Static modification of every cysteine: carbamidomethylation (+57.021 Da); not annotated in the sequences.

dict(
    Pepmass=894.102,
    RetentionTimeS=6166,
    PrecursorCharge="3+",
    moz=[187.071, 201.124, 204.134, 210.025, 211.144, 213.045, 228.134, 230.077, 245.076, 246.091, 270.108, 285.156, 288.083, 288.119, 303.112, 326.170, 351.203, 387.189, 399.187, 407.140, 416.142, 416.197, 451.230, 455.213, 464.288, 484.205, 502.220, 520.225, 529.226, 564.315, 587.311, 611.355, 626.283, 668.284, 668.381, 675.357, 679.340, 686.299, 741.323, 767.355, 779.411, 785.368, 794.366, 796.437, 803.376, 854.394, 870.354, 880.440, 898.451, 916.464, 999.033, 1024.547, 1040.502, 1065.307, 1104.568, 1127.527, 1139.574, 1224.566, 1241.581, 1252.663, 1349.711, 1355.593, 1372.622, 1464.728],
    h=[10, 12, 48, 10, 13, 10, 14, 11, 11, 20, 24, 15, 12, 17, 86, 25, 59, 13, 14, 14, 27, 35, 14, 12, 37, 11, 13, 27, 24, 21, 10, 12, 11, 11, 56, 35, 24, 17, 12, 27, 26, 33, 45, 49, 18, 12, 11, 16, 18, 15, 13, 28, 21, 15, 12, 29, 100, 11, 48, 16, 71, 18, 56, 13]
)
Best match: GTEVN(deam)TTVIGENDPIDEVQGFLFGK (99%)
PTMs: deamidation on N5; Formula: C118H182N28O43; Calculated mass: 2679.2916 Da; Explained intensity: 56%; Protein: UDP-glucose:glycoprotein glucosyltransferase 1 (UGGT1, Q9NYU2); Residues: 265-289; Taxon: Homo sapiens; Precursor neutral mass: 2679.284 Da; Residues whose order the peaks leave open: G1-E3, T6-V8, G10-N12, E17-V18, G24-K25
What each peak is: {"1139.574": "y10", "1349.711": "y12", "351.203": "y3", "668.381": "y6", "796.437": "y7", "204.134": "y2", "464.288": "y4", "675.357": "y12 2+", "785.368": "b8-H2O", "1024.547": "y9", "416.142": "int. GEND", "779.411": "y7-NH3", "326.170": "int. DPI", "270.108": "b3-H2O", "898.451": "b9-H2O", "803.376": "b8", "288.119": "b3", "686.299": "b7-H2O", "1252.663": "y11", "285.156": "int. VQG", "916.464": "b9", "228.134": "int. VQ", "387.189": "b4", "1464.728": "y13", "502.220": "b5", "211.144": "int. PI", "455.213": "int. PIDE", "201.124": "int. TV", "611.355": "y5", "230.077": "int. ND", "484.205": "b5-H2O", "245.076": "int. DE", "187.071": "int. GE"}

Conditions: The sample under study is from Homo sapiens. The sample: material: lung tissue; clinical group: lung adenocarcinoma tumor; method: nanoLC-MS/MS, Q Exactive Plus, data-dependent, label-free. Digest: trypsin. Fragmentation was done with HCD.